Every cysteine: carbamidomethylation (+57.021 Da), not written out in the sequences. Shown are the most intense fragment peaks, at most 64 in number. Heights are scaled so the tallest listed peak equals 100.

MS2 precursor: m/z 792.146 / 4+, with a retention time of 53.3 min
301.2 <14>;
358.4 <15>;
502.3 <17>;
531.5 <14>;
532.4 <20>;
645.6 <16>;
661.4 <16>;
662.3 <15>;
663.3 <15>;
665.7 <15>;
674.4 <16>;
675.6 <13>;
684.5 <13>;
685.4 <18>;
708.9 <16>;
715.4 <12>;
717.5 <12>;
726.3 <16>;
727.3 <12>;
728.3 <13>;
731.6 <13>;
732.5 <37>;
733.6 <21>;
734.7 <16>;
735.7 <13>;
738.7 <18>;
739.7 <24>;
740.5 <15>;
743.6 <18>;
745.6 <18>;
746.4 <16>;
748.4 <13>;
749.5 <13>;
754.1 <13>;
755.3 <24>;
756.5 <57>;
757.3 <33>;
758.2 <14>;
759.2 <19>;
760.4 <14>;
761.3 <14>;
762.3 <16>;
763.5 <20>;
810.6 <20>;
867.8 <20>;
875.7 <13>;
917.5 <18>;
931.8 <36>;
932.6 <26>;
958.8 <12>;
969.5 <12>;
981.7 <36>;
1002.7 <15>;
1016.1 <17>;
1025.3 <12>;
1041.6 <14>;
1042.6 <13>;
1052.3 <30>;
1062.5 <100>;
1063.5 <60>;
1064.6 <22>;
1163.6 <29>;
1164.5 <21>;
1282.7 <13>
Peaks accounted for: y5 at 532.4; y6 at 645.6; y7 at 732.5; y9 at 917.5; y18^2+ at 958.8; y20^2+ at 1062.5; y20^3+ at 708.9; b9 at 1041.6; b13^2+ at 754.1; b14^2+ at 810.6; b15^2+ at 867.8; b17^2+ at 981.7; b18^2+ at 1025.3; y7-NH3 at 715.4; b18-H2O^2+ at 1016.1; y7 iso1 at 733.6
Rank 1: RQAEQELADAHEQLNEVSAQNASISAAKR via the M+1 peak
Estimated confidence: fair, 65%
Lower-ranked matches: RQAEQ[Deamidated]ELADAHEQLNEVSAQNASISAAKR [speculative, 5%]; RQ[Deamidated]AEQELADAHEQLNEVSAQNASISAAKR [speculative, 5%]; something else [speculative, 25%]

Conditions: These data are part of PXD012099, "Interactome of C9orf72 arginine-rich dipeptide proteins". The sample analysed here came from Drosophila melanogaster. Sample details: material: brain (adult neurons); genotype: elavGS-driven polyPR (90-100 repeats) with GSTAP tag; treatment: bait: polyPR; extract: tandem affinity purification (GSTAP). Digestion protease: trypsin. Precursors were fragmented using CID; instrument: LTQ Orbitrap Velos. Fragment masses are of low resolution, good to about 0.5 m/z.